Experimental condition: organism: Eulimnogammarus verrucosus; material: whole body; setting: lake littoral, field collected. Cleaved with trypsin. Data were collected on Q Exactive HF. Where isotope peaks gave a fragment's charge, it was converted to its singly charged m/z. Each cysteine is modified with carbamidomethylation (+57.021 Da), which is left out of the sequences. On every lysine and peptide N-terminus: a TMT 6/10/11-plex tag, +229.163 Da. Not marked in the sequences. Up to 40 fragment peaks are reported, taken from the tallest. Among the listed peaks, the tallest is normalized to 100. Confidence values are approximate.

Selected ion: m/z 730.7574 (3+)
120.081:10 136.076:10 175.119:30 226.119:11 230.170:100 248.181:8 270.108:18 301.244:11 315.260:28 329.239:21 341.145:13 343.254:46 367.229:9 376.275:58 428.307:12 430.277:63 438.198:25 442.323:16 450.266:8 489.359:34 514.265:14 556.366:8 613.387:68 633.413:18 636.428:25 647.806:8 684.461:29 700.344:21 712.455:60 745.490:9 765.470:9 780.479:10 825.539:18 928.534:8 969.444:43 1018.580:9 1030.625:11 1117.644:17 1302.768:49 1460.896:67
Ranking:
1) VVAGGVIPPQDYEFLK (confident, 99%)
Modified residues: only the fixed ones; Formula: C98[13C]8H166N20[15N]2O27; Theoretical neutral mass: 2189.2502 Da; Error: +0.1 ppm; Measured neutral mass: 2189.250 Da; Residues the ladder does not order: A3-G4, P8-D11
Fragment ions: 376.275 y1, 489.359 y2, 636.428 y3, 765.470 y4, 928.534 y5, 329.239 b1, 428.307 b2, 556.366 b4, 613.387 b5, 712.455 b6, 825.539 b7, 301.244 a1, 684.461 a6, 341.145 internal PQD, 438.198 internal PPQD, 120.081 imm. F, 136.076 imm. Y, 230.170 tag ion